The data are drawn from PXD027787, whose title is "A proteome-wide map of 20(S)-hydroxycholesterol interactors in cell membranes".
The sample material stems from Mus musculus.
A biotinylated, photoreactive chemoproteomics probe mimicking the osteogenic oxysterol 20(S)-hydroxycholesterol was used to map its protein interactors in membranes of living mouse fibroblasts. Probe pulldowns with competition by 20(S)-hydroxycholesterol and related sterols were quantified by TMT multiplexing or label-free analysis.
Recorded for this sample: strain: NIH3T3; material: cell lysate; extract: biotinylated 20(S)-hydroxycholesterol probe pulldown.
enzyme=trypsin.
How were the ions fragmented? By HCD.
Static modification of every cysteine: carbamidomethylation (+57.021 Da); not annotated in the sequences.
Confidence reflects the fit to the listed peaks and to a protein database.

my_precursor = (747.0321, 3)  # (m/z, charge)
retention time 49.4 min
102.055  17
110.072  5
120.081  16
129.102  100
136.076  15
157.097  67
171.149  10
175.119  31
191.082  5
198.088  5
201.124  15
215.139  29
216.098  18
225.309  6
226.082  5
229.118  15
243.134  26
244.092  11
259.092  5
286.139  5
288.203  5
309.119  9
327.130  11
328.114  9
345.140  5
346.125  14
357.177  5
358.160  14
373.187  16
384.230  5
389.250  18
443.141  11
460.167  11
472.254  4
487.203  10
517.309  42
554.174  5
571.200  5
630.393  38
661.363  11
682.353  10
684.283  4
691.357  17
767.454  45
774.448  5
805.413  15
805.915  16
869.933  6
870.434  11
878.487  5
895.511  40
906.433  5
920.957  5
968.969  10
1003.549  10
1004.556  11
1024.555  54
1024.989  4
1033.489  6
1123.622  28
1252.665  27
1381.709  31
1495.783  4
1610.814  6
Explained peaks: a1 (129.102), b1 (157.097), y8 (1024.555), y6 (767.454), y4 (517.309), y7 (895.511), y5 (630.393), y11 (1381.709), y1 (175.119), int TI (215.139), y9 (1123.622), y10 (1252.665), int IE (243.134), int NT (216.098), y3 (389.250), y11^2 (691.357), Imm-E (102.055), y13^2+i (805.915), int DI-CO (201.124), int DI (229.118), y13^2 (805.413), int TED (346.125), int EDI (358.160), y14^2+i (870.434), int ENT-H2O (327.130), int NTED (460.167), int EN (244.092), y16-NH3^2 (968.969), y11-H2O^2 (682.353), int EDIE (487.203), int TED-H2O (328.114), y14^2 (869.933), y17-NH3^2 (1033.489), int ENT (345.140), y7-NH3 (878.487), int EE (259.092), int EN-H2O (226.082), int VEQ (357.177), y2 (288.203), int NT-H2O (198.088), b2 (286.139), Imm-H (110.072), y6^2 (384.230)
Rank 1: (carb)-LENTEDIEEVEQHIQTIR 0.80; alternatively none of these 0.20